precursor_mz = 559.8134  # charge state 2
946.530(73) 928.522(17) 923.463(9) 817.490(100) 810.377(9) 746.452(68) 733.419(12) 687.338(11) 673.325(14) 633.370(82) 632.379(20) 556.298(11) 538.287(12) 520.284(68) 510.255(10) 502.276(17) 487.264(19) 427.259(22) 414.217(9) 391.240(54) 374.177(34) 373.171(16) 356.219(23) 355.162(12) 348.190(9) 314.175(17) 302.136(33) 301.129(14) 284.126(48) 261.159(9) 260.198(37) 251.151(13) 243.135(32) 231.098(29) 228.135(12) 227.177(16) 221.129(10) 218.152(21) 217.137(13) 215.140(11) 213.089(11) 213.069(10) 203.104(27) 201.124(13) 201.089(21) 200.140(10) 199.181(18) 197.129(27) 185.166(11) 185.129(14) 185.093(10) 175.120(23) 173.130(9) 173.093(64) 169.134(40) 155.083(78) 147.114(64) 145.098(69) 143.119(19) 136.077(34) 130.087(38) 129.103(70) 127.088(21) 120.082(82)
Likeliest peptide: ATEALLEMLK
Confidence: 0.99
Runners-up: nothing close
Calculated mass: 1117.6053 Da
Share of listed intensity explained: 71%
Bonds covered: 8 of 9
Precursor neutral mass: 1117.612 Da
Labelled peaks:
* 129.103 = y1-H2O
* 130.087 = y1-NH3
* 145.098 = a2
* 147.114 = y1
* 155.083 = b2-H2O
* 173.093 = b2
* 185.129 = internal-AL
* 199.181 = internal-LL-CO
* 201.089 = internal-EA
* 203.104 = internal-TE-CO
* 213.089 = internal-TE-H2O
* 215.140 = internal-LE-CO
* 227.177 = internal-LL
* 231.098 = internal-TE
* 243.135 = internal-LE
* 260.198 = y2
* 284.126 = b3-H2O
* 302.136 = b3
* 314.175 = internal-EAL
* 355.162 = b4-H2O
* 356.219 = internal-LLE
* 373.171 = b4
* 374.177 = internal-LEM
* 391.240 = y3
* 427.259 = internal-EALL
* 487.264 = internal-LLEM
* 502.276 = y4-H2O
* 520.284 = y4
* 633.370 = y5
* 746.452 = y6
* 817.490 = y7
* 928.522 = y8-H2O
* 946.530 = y8

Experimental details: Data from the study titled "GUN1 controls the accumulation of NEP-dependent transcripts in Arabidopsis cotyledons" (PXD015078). The sample was prepared from Arabidopsis thaliana. Digestion protease: trypsin. Note that the instrument was Q Exactive.